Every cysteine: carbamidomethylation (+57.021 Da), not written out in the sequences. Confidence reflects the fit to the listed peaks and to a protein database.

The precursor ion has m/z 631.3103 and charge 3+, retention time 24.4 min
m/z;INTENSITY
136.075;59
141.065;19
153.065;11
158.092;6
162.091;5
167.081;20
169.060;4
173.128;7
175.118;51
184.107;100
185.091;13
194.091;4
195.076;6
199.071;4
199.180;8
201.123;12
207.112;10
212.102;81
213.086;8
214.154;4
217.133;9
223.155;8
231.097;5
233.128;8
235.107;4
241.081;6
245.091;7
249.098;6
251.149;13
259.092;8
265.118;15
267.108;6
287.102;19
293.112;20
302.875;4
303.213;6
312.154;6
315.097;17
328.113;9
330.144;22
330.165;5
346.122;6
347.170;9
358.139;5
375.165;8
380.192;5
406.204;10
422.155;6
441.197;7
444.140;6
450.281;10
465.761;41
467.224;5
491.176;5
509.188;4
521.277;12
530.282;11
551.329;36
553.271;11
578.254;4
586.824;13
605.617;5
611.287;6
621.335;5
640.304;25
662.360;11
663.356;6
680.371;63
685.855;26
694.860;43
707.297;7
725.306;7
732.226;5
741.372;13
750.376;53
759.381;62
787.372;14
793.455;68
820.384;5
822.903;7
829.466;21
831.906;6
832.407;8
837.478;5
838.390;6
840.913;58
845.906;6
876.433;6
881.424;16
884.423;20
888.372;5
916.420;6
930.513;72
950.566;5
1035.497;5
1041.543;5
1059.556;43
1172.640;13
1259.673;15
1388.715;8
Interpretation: (+26.02)-NAYEESLEHLETFKR
Est. probability: 0.80
Assigned peaks: 175.12 (y1), 303.21 (y2), 450.28 (y3), 551.33 (y4), 680.37 (y5), 793.46 (y6), 930.51 (y7), 465.76 (y7^2), 1059.56 (y8), 530.28 (y8^2), 1172.64 (y9), 586.82 (y9^2), 1259.67 (y10), 1388.72 (y11), 694.86 (y11^2), 759.38 (y12^2), 840.91 (y13^2), 876.43 (y14^2), 141.07 (b1), 212.10 (b2), 375.17 (b3), 158.09 (y1-NH3), 217.13 (y3-NH3^2), 662.36 (y5-H2O), 1041.54 (y8-H2O), 521.28 (y8-H2O^2), 621.34 (y10-H2O^2), 685.86 (y11-H2O^2), 750.38 (y12-H2O^2), 831.91 (y13-H2O^2), 832.41 (y13-NH3^2), 194.09 (b2-H2O), 195.08 (b2-NH3), 358.14 (b3-NH3), 184.11 (a2), 347.17 (a3), 173.13 (internal-SL-CO), 201.12 (internal-SL), 207.11 (internal-AY-CO), 213.09 (internal-ET-H2O), 223.16 (internal-HL-CO), 231.10 (internal-ET), 235.11 (internal-AY), 241.08 (internal-EE-H2O), 249.10 (internal-EH-H2O), 251.15 (internal-HL), 259.09 (internal-EE), 265.12 (internal-YE-CO), 267.11 (internal-EH), 293.11 (internal-YE), 312.15 (internal-ESL-H2O), 328.11 (internal-EES-H2O), 330.17 (internal-ESL), 346.12 (internal-EES), 380.19 (internal-LEH), 422.16 (internal-YEE), 467.22 (internal-SLEH), 509.19 (internal-YEES), 136.08 (Y immonium)

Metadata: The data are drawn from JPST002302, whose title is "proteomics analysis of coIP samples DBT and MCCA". Source species: Mus musculus. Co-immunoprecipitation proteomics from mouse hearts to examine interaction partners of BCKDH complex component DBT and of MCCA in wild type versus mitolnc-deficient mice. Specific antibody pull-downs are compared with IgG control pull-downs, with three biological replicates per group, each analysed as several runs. Protease used: trypsin. Acquisition details: instrument Q Exactive, fragmentation HCD.